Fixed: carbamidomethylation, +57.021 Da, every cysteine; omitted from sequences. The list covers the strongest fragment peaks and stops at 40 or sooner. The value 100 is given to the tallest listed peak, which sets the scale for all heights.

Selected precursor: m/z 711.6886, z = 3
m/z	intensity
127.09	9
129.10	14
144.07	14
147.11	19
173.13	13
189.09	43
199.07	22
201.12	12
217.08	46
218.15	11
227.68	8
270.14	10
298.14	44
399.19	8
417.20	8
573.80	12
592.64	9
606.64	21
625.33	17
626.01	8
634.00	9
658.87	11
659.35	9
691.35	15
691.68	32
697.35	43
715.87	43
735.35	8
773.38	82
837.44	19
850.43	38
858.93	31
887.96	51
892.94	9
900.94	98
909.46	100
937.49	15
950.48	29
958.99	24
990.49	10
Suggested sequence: DTVTK(carb)DNGIRPSSLEQMAK
Assignment confidence: 90%
PTMs: carbamylation on K5; Monoisotopic mass: 2132.0532 Da; Precursor error: -4.3 ppm; Intensity explained: 71%; Backbone bonds with an ion: 10 of 18; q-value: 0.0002; Measured neutral mass: 2132.044 Da
Peaks accounted for:
909.46,y16 2+
900.94,y16-NH3 2+
773.38,y14 2+
217.08,b2
298.14,b3-H2O
715.87,y13 2+
189.09,a2
850.43,y15-NH3 2+
858.93,y15 2+
950.48,y17-NH3 2+
958.99,y17 2+
199.07,b2-H2O
606.64,y16 3+
147.11,y1
129.10,y1-H2O
201.12,y2-NH3
573.80,y10 2+
218.15,y2
990.49,y9
892.94,b16 2+
399.19,b4-H2O
417.20,b4

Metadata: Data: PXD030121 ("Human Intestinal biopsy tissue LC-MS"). Source organism: Homo sapiens. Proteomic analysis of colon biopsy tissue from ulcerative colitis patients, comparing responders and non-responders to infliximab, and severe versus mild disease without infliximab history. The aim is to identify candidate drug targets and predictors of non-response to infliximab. Sample conditions: material: colon biopsy tissue; clinical group: severe ulcerative colitis; treatment: none (no infliximab history). For digestion, trypsin was used. Instrument used: Orbitrap Exploris 480. Fragmentation used: HCD.